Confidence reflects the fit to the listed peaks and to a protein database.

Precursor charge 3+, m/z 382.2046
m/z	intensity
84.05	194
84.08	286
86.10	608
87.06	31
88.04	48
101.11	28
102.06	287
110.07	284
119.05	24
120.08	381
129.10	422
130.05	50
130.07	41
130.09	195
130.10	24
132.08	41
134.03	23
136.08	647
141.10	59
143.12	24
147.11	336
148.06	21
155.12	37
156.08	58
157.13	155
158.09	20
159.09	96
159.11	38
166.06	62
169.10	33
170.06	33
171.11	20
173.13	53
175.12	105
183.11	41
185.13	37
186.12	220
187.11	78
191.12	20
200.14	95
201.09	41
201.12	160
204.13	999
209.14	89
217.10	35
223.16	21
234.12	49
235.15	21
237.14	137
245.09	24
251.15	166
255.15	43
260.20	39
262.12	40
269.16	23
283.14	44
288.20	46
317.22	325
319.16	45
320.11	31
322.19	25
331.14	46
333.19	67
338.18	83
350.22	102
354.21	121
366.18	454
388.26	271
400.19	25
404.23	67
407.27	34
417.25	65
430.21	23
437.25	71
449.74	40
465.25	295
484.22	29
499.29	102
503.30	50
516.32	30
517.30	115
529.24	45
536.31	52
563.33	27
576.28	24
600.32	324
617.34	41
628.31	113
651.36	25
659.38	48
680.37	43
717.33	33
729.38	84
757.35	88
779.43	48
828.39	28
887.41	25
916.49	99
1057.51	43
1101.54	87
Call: N[Deamidated]IHVYEAIGK
Chance of being right: 0.98
Competing matches: none found
Mods: deamidation on N1; Molecular formula: C52H81N13O16; Precursor mass error: -0.4 ppm; Matched intensity: 74%; Backbone bonds with an ion: 8 of 9; Precursor neutral mass: 1143.592 Da
What each peak is: y1 +K at 147.11, y2 +G at 204.13, y3 +I at 317.22, y3++ at 159.11, y4 +A at 388.26, y5 +E at 517.30, y6 +Y at 680.37, y7 +V at 779.43, y8 +H at 916.49, b3 +N[Deamidated]IH at 366.18, b4 +V at 465.25, b5 +Y at 628.31, b6 +E at 757.35, b7 +A at 828.39, y1-H2O at 129.10, y1-NH3 at 130.09, y2-H2O at 186.12, y2-NH3 at 187.11, y5-H2O at 499.29, y8-H2O++ at 449.74, a1 at 88.04, a2 at 201.12, a3 at 338.18, a4 at 437.25, a5 at 600.32, int(IG-CO) at 143.12, int(AI-CO) at 157.13, int(IG) at 171.11, int(AI) at 185.13, int(EA) at 201.09, int(HV-CO) at 209.14, int(IH-CO) at 223.16, int(HV) at 237.14, int(IH) at 251.15, int(IHV) at 350.22, int(HVYE) at 529.24, imm E-H2O at 84.05, imm K-NH3 at 84.08, imm L/I at 86.10, imm K at 101.11, imm E at 102.06, imm H at 110.07, imm Y at 136.08

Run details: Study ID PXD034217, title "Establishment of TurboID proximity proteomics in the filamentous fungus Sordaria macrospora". The sample analysed here came from Sordaria macrospora. Recorded for this sample: material: mycelium; medium: Sordaria Westergaard's medium with 50 nM biotin and 40 mg/L arginine; time: 4 days growth; treatment: biotin boost 10 µM, 30 min; extract: biotin affinity purification (Strep-Tactin). Digested with trypsin. Data acquired on Q Exactive HF. The software merged each recognised isotope cluster into one peak at charge 1.